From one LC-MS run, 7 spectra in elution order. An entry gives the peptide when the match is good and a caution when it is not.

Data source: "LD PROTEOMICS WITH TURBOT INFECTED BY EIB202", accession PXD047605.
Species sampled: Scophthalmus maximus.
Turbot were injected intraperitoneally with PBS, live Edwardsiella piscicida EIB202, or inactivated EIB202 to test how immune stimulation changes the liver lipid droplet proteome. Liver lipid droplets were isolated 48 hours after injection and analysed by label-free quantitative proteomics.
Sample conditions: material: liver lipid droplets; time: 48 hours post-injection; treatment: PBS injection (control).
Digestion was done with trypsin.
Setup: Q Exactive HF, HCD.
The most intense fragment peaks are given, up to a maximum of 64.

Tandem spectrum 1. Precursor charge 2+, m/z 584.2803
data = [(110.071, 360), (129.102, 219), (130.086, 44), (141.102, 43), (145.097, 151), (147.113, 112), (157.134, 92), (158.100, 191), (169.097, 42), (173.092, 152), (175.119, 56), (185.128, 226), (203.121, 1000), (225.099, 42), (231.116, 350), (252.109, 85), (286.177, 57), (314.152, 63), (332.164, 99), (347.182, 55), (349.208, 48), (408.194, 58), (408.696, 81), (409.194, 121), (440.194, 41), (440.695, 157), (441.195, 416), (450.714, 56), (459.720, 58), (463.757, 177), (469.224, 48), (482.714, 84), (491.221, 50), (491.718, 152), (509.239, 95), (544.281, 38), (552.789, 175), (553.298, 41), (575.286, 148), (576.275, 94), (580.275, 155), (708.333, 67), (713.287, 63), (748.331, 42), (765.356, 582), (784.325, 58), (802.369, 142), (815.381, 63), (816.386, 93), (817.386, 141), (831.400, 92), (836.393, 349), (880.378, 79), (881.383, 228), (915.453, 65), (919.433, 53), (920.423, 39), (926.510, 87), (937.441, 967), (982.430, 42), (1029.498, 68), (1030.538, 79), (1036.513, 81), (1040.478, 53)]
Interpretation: none found
Measured neutral mass: 1166.546 Da

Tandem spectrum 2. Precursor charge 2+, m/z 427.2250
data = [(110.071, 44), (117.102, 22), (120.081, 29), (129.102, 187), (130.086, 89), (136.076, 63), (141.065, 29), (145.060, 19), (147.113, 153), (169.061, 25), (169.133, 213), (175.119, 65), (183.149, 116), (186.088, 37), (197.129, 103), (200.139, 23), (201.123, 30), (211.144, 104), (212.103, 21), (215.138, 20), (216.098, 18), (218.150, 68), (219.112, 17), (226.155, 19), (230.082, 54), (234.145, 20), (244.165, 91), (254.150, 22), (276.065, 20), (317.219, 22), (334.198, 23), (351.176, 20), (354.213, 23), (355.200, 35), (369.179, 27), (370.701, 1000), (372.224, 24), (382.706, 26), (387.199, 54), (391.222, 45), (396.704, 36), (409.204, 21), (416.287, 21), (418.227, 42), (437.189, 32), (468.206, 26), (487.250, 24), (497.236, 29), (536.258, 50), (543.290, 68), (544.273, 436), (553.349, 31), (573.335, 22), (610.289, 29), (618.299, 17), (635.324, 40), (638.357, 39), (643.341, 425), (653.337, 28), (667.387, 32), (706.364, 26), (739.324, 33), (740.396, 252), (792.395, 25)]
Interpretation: no peptide assigned
Measured neutral mass: 852.435 Da
A peptide near this m/z would explain some peaks: LPVGDQPK (2+), giving 147.113: y1 | 211.144: b2 | 244.165: y2 | 372.224: y3 | 487.250: y4 | 544.273: y5 | 643.341: y6 | 740.396: y7

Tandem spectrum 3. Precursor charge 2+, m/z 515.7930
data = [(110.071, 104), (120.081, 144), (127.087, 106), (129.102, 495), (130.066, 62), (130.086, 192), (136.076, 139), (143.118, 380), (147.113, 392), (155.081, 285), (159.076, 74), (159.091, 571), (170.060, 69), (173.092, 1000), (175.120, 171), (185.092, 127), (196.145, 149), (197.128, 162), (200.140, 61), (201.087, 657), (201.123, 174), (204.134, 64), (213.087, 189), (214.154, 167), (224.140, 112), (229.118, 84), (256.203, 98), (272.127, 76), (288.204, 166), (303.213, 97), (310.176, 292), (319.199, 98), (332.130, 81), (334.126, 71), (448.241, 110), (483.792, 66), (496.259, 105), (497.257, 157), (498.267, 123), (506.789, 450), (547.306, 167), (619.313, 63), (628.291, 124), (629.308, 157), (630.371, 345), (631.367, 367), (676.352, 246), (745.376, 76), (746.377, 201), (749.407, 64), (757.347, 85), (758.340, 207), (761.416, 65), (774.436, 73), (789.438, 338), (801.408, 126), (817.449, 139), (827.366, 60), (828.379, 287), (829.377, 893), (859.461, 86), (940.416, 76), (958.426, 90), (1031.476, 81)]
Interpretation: QLLEVEATK (confidence 95%)
Measured neutral mass: 1029.571 Da
Order not fixed by the main ion series: Q1-L2, A7-T8
Peaks accounted for: 147.113: y1 +K | 319.199: y3 +AT | 448.241: y4 +E | 547.306: y5 +V | 676.352: y6 +E | 789.438: y7 +L | 129.102: y1-H2O | 130.086: y1-NH3 | 224.140: b2-H2O | 214.154: a2 | 506.789: parent-H2O^2

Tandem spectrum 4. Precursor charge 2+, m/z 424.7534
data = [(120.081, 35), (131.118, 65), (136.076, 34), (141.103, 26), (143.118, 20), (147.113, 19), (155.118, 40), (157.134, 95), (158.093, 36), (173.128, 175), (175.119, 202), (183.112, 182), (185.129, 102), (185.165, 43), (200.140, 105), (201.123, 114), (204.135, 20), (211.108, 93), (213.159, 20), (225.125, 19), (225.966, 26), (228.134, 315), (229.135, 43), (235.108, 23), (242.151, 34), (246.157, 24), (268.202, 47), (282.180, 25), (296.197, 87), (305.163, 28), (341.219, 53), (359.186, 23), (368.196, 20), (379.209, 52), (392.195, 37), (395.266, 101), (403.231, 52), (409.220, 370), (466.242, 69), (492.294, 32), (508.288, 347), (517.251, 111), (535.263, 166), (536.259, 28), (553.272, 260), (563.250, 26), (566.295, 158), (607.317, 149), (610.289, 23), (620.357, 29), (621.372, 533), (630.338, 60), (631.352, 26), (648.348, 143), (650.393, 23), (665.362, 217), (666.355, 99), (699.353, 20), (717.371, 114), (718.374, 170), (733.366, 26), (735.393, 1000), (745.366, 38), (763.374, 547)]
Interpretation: INLVYAR (confidence 85%)
Measured neutral mass: 847.492 Da
Order not fixed by the main ion series: I1-N2
Peaks accounted for: 175.119: y1 +R | 246.157: y2 +A | 409.220: y3 +Y | 508.288: y4 +V | 621.372: y5 +L | 228.134: b2 +IN | 341.219: b3 +L | 158.093: y1-NH3 | 392.195: y3-NH3 | 211.108: b2-NH3 | 200.140: a2 | 136.076: imm. Y | 229.135: b2 13C

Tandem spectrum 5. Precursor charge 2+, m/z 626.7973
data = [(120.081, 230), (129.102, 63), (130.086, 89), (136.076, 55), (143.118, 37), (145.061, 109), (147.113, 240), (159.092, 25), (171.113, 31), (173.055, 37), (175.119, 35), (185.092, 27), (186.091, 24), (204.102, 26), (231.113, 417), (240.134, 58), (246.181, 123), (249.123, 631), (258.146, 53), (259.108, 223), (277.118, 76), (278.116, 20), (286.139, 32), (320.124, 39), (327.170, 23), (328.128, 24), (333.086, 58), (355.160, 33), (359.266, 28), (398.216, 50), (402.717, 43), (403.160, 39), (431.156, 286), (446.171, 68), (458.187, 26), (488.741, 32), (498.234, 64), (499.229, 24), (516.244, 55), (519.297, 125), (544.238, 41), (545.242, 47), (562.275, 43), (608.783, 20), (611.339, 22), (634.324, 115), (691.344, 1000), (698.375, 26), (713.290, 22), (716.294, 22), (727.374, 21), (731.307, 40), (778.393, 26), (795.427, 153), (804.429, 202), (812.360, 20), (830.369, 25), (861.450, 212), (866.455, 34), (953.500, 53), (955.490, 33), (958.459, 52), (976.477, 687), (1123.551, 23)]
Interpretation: unknown
Measured neutral mass: 1251.580 Da

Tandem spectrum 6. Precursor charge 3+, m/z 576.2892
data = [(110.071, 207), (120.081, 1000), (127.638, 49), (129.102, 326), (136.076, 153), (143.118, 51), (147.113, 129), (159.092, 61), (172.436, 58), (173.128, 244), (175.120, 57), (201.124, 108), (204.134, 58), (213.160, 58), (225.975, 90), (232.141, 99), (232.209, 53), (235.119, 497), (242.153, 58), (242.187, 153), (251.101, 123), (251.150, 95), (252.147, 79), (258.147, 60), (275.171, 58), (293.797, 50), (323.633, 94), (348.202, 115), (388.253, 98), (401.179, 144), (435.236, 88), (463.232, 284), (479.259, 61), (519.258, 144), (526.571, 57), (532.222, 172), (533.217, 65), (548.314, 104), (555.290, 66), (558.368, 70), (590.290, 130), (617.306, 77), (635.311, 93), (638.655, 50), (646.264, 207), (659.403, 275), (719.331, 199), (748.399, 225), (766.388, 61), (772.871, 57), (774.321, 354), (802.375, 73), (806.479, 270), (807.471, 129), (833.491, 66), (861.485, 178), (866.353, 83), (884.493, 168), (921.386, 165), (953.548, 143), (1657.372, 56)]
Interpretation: RDEMNQFFTGIIQK (confidence 99%)
Measured neutral mass: 1725.846 Da
Order not fixed by the main ion series: R1-E3, G10-I11
Peaks accounted for: 147.113: y1 +K | 275.171: y2 +Q | 388.253: y3 +I | 558.368: y5 +GI | 659.403: y6 +T | 806.479: y7 +F | 953.548: y8 +F | 401.179: b3 +RDE | 532.222: b4 +M | 646.264: b5 +N | 323.633: b5^2 | 774.321: b6 +Q | 921.386: b7 +F | 129.102: y1-H2O | 258.147: y2-NH3 | 120.081: imm. F

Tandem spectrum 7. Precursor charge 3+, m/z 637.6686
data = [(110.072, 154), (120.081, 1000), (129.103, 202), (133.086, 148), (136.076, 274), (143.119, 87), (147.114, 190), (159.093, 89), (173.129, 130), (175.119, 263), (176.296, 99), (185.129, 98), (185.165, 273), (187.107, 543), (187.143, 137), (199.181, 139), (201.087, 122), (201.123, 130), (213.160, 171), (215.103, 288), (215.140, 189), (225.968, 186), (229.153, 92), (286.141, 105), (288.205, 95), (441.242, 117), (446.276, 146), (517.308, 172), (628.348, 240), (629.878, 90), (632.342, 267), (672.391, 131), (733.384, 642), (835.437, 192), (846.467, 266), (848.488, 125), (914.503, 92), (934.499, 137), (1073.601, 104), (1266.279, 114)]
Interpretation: DVAEFLYNLLTDAAISR (confidence 99%)
Measured neutral mass: 1909.984 Da
Order not fixed by the main ion series: D1-V2, E4-Y7, N8-L9, A14-S16
Peaks accounted for: 175.119: y1 +R | 446.276: y4 +AIS | 517.308: y5 +A | 632.342: y6 +D | 733.384: y7 +T | 846.467: y8 +L | 1073.601: y10 +NL | 215.103: b2 +DV | 286.141: b3 +A | 187.107: a2 | 173.129: int IS-CO | 185.129: int AI | 187.143: int LT-CO | 201.087: int AE | 201.123: int IS | 215.140: int LT | 120.081: imm. F | 136.076: imm. Y